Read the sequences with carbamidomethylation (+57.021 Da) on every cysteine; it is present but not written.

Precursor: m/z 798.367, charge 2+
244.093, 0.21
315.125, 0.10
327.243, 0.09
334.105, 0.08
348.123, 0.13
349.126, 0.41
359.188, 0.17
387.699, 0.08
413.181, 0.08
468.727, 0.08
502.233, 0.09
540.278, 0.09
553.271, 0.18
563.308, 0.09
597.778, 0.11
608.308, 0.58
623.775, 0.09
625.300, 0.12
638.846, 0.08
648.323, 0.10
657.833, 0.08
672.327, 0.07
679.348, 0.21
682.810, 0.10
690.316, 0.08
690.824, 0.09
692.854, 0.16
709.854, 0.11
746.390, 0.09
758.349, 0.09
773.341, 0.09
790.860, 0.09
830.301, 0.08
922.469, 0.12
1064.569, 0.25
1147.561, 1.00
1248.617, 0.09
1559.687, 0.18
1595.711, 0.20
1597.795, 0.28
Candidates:
  AEM[Oxidation]TPEELAAQDFK (prob. 90%)
Modified residues: oxidation on M3
Theoretical neutral mass: 1594.7185 Da
Explained intensity: 31%
Bond coverage: 4 of 13
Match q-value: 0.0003
From protein: Membrane alanine aminopeptidase (CCNA_01202, A0A0H3C5Y0)
Species: Caulobacter vibrioides
Precursor neutral mass: 1594.719 Da
Order not shown by the fragments: A1-M3, P5-L8, A10-K14
Peak assignments: {"y5": 608.308, "y6": 679.348, "y10": 1147.561, "y11": 1248.617, "b3": 348.123}

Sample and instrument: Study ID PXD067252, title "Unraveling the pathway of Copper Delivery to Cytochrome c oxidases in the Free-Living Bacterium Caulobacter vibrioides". Organism(s): Caulobacter vibrioides NA1000. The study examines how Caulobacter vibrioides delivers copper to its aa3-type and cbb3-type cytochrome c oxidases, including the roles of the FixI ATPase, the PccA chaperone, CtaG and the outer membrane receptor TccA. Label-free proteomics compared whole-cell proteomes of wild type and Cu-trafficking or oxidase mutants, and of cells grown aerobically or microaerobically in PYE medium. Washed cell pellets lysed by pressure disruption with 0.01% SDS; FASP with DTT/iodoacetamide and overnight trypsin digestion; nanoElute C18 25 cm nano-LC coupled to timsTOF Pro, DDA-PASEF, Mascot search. Protein digestion was performed with trypsin. The measurements were made on timsTOF Pro.